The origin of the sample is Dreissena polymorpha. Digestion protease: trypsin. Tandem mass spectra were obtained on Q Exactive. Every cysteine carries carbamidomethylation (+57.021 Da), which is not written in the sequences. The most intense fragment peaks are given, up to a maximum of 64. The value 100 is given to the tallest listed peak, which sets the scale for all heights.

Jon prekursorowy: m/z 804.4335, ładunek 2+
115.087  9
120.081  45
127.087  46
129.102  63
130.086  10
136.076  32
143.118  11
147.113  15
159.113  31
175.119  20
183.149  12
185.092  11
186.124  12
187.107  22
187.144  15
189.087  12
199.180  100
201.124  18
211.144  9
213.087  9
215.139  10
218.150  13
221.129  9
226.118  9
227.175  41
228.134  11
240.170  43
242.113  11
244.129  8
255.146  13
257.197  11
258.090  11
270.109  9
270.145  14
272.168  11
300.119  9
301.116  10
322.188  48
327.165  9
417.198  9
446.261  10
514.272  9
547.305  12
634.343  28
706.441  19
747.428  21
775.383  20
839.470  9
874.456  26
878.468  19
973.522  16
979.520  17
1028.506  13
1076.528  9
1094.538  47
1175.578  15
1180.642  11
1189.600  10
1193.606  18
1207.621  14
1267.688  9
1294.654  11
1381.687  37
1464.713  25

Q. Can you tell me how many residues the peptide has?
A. 15 amino acid residues.

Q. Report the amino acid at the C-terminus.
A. K, lysine.

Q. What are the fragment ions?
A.
- 129.10: y1-H2O
- 130.09: y1-NH3
- 147.11: y1
- 199.18: a2
- 201.12: y2-NH3
- 218.15: y2
- 227.18: b2
- 417.20: int(TVDT)
- 446.26: y4
- 547.31: y5
- 634.34: y6
- 747.43: y7
- 878.47: y8
- 979.52: y9
- 1076.53: y10-H2O
- 1094.54: y10
- 1193.61: y11
- 1294.65: y12
- 1381.69: y13

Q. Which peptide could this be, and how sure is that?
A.
#1 LISTVDTMLSTDIAK | confident

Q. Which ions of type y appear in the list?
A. y1, y2, y4, y5, y6, y7, y8, y9, y10, y11, y12 and y13.

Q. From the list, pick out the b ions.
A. b2.

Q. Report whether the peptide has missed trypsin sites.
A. Count: 0.

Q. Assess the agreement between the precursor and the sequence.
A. Theory gives m/z 804.4317; the error is then +2.3 ppm.